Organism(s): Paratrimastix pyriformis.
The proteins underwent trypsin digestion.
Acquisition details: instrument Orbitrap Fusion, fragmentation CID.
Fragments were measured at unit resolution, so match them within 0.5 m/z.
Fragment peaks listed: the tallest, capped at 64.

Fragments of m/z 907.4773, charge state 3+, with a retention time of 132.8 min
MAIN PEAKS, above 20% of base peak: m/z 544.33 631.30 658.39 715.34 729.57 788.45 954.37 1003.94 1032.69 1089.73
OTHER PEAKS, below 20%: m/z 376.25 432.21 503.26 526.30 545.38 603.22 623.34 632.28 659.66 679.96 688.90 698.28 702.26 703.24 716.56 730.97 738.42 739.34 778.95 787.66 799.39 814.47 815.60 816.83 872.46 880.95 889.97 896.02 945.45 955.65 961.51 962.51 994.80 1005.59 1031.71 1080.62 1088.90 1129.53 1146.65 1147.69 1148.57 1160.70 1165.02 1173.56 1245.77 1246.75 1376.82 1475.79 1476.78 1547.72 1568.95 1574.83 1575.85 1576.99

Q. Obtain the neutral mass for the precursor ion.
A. With 1.00728 as the proton mass, (m/z − 1.00728) × 3 = 2719.410 Da.

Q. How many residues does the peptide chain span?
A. The peptide has 21 residues.

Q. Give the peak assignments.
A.
| m/z | ion |
|---|---|
| 376.25 | y1 |
| 503.26 | b2 |
| 526.30 | y3-H2O |
| 544.33 | y3 |
| 545.38 | y3 isotope |
| 623.34 | y10++ |
| 631.30 | b3 |
| 632.28 | b3 isotope |
| 658.39 | y4 |
| 679.96 | b10-H2O++ |
| 688.90 | b10++ |
| 698.28 | y5-NH3 |
| 715.34 | y5 |
| 729.57 | b11-H2O++ |
| 738.42 | b11++ |
| 778.95 | b12-H2O++ |
| 787.66 | b12++ |
| 799.39 | b5 |
| 814.47 | y6 |
| 815.60 | y6 isotope |
| 872.46 | a6 |
| 954.37 | b15++ |
| 961.51 | y7 |
| 1003.94 | b16++ |
| 1089.73 | y8 |
| 1146.65 | y9 |
| 1147.69 | y9 isotope |
| 1173.56 | b20++ |
| 1245.77 | y10 |
| 1246.75 | y10 isotope |
| 1475.79 | b11 |
| 1476.78 | b11 isotope |
| 1574.83 | b12 |
| 1575.85 | b12 isotope |

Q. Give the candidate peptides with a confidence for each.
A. {"[+229.1629]-C[+57.0215]IQPATMEDTVVGQFVGNPAK[+229.1629]": "almost certain, 99%"}